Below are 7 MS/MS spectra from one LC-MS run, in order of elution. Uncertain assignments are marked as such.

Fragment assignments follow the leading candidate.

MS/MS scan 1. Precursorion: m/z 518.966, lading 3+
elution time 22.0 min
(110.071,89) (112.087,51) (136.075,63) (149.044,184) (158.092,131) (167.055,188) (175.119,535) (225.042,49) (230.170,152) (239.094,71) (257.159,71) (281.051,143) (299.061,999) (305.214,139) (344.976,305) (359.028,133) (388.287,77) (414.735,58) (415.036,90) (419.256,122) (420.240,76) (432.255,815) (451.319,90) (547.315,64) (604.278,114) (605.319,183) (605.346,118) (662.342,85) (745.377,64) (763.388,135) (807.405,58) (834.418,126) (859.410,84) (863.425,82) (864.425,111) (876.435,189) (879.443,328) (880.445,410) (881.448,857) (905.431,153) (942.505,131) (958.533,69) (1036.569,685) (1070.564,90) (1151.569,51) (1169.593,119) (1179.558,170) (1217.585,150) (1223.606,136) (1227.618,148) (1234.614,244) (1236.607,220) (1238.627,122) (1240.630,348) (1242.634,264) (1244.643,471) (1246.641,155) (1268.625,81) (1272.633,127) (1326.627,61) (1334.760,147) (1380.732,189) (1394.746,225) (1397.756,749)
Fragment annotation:
175.119,y1
419.256,b1
547.315,b2
834.418,b5
158.092,y1-NH3
112.087,immonium R-NH3
305.214,cleaved tag
Best hit: (tmtpro)-NQSAENK(tmtpro)R
Certainty: 90%
Calculated monoisotopic mass: 1553.8771 Da
Taxon: Mus musculus
Probable co-eluting peptide: (tmtpro)-NADGTVR (2+, m/z 518.79): y4 432.255, b3 605.319, b4 662.342, b5 763.388

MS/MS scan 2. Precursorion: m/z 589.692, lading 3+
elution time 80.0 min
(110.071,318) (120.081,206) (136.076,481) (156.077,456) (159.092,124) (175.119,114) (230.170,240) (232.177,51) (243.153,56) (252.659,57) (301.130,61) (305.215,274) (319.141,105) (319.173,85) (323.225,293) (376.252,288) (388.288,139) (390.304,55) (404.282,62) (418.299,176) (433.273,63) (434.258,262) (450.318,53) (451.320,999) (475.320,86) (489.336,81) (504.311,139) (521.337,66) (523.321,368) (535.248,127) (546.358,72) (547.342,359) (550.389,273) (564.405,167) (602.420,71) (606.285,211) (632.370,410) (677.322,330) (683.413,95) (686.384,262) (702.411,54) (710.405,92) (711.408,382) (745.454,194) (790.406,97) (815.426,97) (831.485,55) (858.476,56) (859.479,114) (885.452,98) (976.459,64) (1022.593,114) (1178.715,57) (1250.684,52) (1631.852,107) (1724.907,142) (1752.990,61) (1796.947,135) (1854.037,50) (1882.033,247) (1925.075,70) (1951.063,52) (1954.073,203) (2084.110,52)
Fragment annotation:
451.320,y1
564.405,y2
376.252,b1
504.311,b2
632.370,b3
745.454,b4
305.215,cleaved tag
Best hit: (tmtpro)-AQQLLSSGNLK(tmtpro)
Certainty: 99%
Calculated monoisotopic mass: 1766.0547 Da
Taxon: Mus musculus

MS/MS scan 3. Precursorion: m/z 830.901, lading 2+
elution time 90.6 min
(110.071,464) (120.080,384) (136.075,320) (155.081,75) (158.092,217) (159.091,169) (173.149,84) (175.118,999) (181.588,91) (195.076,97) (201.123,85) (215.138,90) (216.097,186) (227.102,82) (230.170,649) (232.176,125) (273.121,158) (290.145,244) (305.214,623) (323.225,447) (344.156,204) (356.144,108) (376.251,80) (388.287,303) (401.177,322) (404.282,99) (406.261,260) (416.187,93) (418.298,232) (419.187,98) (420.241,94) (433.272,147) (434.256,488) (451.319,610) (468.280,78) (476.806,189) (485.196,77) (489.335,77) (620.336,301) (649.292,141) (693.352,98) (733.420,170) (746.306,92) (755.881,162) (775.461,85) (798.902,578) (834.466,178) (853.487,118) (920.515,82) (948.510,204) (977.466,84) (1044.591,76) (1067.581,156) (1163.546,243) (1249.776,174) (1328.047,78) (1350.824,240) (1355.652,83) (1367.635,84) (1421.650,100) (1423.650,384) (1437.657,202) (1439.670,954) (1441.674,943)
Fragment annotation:
175.118,y1
290.145,y2
419.187,y3
434.256,b1
620.336,b2
733.420,b3
834.466,b4
948.510,b5
158.092,y1-NH3
273.121,y2-NH3
401.177,y3-H2O
649.292,y5-CH4SO
977.466,y8-CH4SO
1163.546,y9-CH4SO
406.261,a1
920.515,a5
798.902,precursor-CH4SO^2
120.080,immonium F
159.091,immonium W
305.214,cleaved tag
Best hit: (tmtpro)-EWLTNFM(ox)EDR
Certainty: 99%
Calculated monoisotopic mass: 1659.7887 Da

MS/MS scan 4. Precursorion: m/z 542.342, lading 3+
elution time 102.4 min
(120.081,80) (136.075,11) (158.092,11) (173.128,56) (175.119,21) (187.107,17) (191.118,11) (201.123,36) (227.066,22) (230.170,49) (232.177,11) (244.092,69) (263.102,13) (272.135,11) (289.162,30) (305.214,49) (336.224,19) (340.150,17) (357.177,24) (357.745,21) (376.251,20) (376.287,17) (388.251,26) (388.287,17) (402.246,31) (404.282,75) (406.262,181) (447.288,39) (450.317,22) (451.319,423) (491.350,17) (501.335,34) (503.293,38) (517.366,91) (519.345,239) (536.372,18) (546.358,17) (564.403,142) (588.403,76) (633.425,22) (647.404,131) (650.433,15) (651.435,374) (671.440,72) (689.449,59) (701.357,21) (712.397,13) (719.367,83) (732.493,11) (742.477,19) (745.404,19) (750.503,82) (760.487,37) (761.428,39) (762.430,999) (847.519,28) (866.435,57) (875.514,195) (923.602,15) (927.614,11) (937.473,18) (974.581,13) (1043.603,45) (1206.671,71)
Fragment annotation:
451.319,y1
564.403,y2
651.435,y3
750.503,y4
406.262,b1
519.345,b2
647.404,b3
762.430,b4
875.514,b5
974.581,b6
633.425,y3-H2O
732.493,y4-H2O
501.335,b2-H2O
745.404,b4-NH3
1043.603,b7-H2O
491.350,a2
847.519,a5
173.128,internal SL-CO
187.107,internal VS
201.123,internal SL
244.092,internal QD
357.177,internal IQD
305.214,cleaved tag
Best hit: (tmtpro)-TIQDLVSLK(tmtpro)
Certainty: 99%
Calculated monoisotopic mass: 1624.0057 Da
Taxon: Mus musculus

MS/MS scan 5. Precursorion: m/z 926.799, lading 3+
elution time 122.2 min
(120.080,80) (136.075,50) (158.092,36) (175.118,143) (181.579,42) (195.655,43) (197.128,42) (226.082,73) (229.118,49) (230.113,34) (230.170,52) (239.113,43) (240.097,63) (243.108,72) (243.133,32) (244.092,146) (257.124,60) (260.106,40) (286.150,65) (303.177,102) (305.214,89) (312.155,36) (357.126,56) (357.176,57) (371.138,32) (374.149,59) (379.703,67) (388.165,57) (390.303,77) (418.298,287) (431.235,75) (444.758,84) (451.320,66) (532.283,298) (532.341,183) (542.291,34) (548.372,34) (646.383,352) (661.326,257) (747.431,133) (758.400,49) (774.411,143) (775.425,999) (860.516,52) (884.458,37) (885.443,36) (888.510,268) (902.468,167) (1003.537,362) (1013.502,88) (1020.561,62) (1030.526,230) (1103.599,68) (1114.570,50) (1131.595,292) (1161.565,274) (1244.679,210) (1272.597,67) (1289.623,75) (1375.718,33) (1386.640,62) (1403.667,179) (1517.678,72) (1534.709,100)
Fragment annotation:
175.118,y1
303.177,y2
431.235,y3
532.283,y4
661.326,y5
774.411,y6
902.468,y7
1030.526,y8
1161.565,y9
1289.623,y10
1403.667,y11
1534.709,y12
418.298,b1
532.341,b2
646.383,b3
775.425,b4
888.510,b5
1003.537,b6
1131.595,b7
1244.679,b8
1375.718,b9
158.092,y1-NH3
286.150,y2-NH3
884.458,y7-H2O
885.443,y7-NH3
1013.502,y8-NH3
1272.597,y10-NH3
1386.640,y11-NH3
1517.678,y12-NH3
758.400,b4-NH3
1114.570,b7-NH3
390.303,a1
747.431,a4
860.516,a5
1103.599,a7
226.082,internal NE-H2O
229.118,internal ID
230.113,internal TQ
243.108,internal NQ
243.133,internal EI
244.092,internal NE
257.124,internal QQ
260.106,internal QM
357.176,internal NEI
374.149,internal MNQ
388.165,internal QMQ
305.214,cleaved tag
Best hit: (tmtpro)-INNEIDQLMNQMQQIETQQR
Certainty: 99%
Calculated monoisotopic mass: 2777.3761 Da
Taxon: Mus musculus

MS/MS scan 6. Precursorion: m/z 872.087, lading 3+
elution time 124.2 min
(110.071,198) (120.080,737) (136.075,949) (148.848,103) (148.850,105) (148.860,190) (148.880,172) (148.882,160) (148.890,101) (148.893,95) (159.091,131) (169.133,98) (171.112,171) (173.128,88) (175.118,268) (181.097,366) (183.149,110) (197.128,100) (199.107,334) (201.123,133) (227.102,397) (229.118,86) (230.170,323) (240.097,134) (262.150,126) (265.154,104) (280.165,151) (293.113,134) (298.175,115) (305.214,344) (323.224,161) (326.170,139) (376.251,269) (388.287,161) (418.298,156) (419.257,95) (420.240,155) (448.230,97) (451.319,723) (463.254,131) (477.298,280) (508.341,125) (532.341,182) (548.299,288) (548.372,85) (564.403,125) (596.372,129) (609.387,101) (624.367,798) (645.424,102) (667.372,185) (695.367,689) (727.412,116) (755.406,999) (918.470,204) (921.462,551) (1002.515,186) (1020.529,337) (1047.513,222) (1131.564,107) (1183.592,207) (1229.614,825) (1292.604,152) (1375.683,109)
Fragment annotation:
175.118,y1
262.150,y2
448.230,y3
1292.604,y10
376.251,b1
477.298,b2
624.367,b3
755.406,b4
918.470,b5
1047.513,b6
1002.515,y8-CH4SO
1131.564,y9-CH4SO
1375.683,y11-CH4SO
596.372,a3
727.412,a4
120.080,immonium F
136.075,immonium Y
159.091,immonium W
305.214,cleaved tag
Best hit: (tmtpro)-ATFMYEQFPELM(ox)NMLWSR
Certainty: 55%
Alternative assignments: (tmtpro)-ATFMYEQFPELMNM(ox)LWSR [40%]
Taxon: Mus musculus

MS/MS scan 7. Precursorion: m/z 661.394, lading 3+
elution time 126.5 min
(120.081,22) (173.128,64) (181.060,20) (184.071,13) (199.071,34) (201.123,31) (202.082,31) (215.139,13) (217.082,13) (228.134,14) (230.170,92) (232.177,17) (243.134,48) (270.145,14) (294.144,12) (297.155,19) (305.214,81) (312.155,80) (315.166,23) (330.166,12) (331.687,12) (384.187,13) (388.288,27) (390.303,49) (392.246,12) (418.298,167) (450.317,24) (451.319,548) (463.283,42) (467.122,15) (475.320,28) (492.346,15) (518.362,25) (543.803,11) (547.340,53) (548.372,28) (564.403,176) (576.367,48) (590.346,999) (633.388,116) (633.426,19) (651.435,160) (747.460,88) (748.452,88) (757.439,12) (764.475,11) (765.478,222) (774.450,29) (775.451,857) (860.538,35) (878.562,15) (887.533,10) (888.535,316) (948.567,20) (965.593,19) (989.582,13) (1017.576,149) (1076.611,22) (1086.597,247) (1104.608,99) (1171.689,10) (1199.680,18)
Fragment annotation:
451.319,y1
564.403,y2
651.435,y3
765.478,y4
878.562,y5
965.593,y6
418.298,b1
547.340,b2
775.451,b4
888.535,b5
1017.576,b6
1104.608,b7
633.426,y3-H2O
747.460,y4-H2O
748.452,y4-NH3
948.567,y6-NH3
757.439,b4-H2O
1086.597,b7-H2O
1199.680,b8-H2O
390.303,a1
860.538,a5
989.582,a6
1076.611,a7
173.128,internal SI-CO
184.071,internal NS-H2O
199.071,internal ES-H2O
201.123,internal SI
202.082,internal NS
215.139,internal LE-CO
217.082,internal ES
228.134,internal IN
243.134,internal LE
297.155,internal SIN-H2O
312.155,internal LES-H2O
315.166,internal SIN
330.166,internal LES
305.214,cleaved tag
Best hit: (tmtpro)-LEDILESINSIK(tmtpro)
Certainty: 99%
Calculated monoisotopic mass: 1981.1593 Da
Taxon: Mus musculus

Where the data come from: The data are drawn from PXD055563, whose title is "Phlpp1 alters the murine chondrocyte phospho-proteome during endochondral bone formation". The origin of the sample is Mus musculus. Sample conditions: material: chondrocytes; extract: total protein (unenriched); fraction: 03. The proteins were cleaved with trypsin. The peptides were measured on Orbitrap Fusion Lumos.